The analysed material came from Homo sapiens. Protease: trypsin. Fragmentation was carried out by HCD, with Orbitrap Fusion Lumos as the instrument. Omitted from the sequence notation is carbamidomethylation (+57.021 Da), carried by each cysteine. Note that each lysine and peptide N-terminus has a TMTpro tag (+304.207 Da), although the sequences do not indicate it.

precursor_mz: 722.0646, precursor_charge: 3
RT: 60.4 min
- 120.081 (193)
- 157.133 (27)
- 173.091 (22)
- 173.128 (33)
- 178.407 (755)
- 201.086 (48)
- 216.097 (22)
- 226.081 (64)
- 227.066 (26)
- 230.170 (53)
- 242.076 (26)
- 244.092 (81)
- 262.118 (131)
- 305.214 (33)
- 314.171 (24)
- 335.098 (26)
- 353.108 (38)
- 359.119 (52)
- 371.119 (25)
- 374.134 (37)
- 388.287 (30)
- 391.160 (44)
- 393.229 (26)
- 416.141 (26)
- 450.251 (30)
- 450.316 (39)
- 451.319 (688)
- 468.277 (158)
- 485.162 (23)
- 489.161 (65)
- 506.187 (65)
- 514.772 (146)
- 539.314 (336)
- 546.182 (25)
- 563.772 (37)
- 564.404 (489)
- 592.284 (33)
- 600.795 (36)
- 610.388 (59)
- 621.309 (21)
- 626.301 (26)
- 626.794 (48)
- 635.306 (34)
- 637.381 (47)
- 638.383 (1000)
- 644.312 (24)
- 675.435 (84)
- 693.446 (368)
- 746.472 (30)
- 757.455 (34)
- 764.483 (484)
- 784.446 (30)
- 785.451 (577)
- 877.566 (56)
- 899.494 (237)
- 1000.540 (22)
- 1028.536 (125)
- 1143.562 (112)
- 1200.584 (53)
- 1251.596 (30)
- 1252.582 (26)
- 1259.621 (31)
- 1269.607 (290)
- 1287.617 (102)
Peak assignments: 451.319: y1, 564.404: y2, 693.446: y3, 764.483: y4, 877.566: y5, 468.277: b1, 539.314: b2, 638.383: b3, 785.451: b4, 899.494: b5, 1028.536: b6, 1143.562: b7, 1200.584: b8, 1287.617: b9, 675.435: y3-H2O, 746.472: y4-H2O, 1269.607: b9-H2O, 610.388: a3, 757.455: a4, 1000.540: a6, 1259.621: a9, 173.091: int. AE-CO, 201.086: int. AE, 216.097: int. NE-CO, 226.081: int. NE-H2O, 244.092: int. NE, 262.118: int. FN, 314.171: int. LAE, 359.119: int. NED, 391.160: int. FNE, 416.141: int. NEDG, 506.187: int. FNED, 120.081: imm F, 305.214: tag ion
Top hit: YAVFNEDGSLAELK
Estimated confidence: 99%
Formula: C86[13C]14H156N18[15N]4O30; Monoisotopic mass: 2163.1709 Da; Mass error: +0.5 ppm; Intensity explained: 77%; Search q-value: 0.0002; Source protein: DNA polymerase epsilon catalytic subunit A (POLE, Q07864); Residues: 956-969; Protein's organism: Homo sapiens; Precursor neutral mass: 2163.172 Da; Residues the ladder does not order: none